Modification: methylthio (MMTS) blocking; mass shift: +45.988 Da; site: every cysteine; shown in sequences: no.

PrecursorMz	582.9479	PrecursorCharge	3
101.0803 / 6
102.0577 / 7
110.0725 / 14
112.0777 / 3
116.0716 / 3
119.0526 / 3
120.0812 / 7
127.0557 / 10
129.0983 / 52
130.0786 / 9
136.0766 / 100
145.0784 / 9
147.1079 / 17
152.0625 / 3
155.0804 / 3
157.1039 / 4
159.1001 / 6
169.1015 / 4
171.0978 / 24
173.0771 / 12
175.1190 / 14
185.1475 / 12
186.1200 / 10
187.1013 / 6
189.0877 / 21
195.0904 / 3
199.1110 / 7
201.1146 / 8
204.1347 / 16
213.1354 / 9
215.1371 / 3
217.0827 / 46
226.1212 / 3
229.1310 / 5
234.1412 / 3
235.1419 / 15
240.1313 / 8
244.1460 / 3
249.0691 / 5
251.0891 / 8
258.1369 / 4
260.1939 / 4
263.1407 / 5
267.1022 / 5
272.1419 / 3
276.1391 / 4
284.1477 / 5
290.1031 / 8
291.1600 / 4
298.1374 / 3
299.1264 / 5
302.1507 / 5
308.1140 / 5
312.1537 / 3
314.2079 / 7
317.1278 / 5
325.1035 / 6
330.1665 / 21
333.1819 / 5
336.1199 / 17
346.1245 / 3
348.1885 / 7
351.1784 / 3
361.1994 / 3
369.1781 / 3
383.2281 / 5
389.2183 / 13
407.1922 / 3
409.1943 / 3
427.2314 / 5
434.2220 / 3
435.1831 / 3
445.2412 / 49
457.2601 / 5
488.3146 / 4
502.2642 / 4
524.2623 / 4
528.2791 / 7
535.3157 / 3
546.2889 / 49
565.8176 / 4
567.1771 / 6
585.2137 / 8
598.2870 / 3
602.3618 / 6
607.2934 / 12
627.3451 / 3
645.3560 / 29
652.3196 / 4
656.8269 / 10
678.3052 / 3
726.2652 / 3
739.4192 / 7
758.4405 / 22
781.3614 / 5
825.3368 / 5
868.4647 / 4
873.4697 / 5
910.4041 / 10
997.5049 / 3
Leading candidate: GDYVVSEEEHNVGKGK
P(correct): 99%
Competing matches: none in contention
Modified residues: none
Calculated mass: 1745.8220 Da
Mass error: -0.1 ppm
Share of listed intensity explained: 22%
Cleavages seen: 9 of 15
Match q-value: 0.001
Peaks accounted for:
mz,ion
110.0725,immonium H
136.0766,immonium Y
204.1347,y2
336.1199,b3
346.1245,int SEE
351.1784,int HNV
407.1922,a4
435.1831,b4
488.3146,y5
598.2870,y11-H2O++
602.3618,y6
607.2934,y11++
656.8269,y12++
739.4192,y7
868.4647,y8
997.5049,y9

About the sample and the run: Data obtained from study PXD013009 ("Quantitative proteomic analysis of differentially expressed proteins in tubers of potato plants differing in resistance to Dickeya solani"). Sample from Solanum tuberosum. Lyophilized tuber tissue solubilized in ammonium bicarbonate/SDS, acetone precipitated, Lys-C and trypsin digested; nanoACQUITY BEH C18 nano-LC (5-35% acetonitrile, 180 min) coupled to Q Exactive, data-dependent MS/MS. Recorded for this sample: material: tuber tissue. The protein sample was treated with trypsin for digestion. Mass spectrometer used: Q Exactive.